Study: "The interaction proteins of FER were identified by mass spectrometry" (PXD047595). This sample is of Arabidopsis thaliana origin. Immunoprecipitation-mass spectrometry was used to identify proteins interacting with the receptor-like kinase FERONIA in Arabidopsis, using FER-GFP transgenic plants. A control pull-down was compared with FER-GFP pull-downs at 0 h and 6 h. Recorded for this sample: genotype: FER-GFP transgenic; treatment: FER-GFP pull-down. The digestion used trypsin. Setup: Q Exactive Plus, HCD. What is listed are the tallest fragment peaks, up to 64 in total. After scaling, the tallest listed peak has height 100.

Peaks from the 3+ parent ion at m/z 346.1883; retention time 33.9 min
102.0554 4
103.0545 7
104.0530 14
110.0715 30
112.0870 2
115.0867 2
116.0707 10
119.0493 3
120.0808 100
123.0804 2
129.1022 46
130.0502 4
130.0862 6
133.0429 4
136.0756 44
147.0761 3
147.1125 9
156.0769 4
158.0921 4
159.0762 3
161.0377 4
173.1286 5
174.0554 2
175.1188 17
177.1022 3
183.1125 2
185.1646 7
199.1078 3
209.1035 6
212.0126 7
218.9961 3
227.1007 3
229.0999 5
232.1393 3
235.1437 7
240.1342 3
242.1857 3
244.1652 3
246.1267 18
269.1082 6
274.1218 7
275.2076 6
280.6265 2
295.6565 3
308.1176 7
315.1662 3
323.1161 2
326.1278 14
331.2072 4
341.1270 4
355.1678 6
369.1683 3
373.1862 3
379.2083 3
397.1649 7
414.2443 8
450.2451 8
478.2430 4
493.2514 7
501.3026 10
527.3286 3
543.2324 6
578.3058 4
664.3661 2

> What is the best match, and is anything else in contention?
  C[Carbamidomethyl]IVYPEKK	near certain, 98%

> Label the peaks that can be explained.
147.1125 -> y1 | 275.2076 -> y2 | 501.3026 -> y4 | 664.3661 -> y5 | 274.1218 -> b2 | 373.1862 -> b3 | 129.1022 -> y1-H2O | 130.0862 -> y1-NH3 | 133.0429 -> a1 | 246.1267 -> a2 | 102.0554 -> immonium E | 136.0756 -> immonium Y

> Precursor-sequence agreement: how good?
The error is +0.7 ppm relative to the theoretical m/z of 346.1880.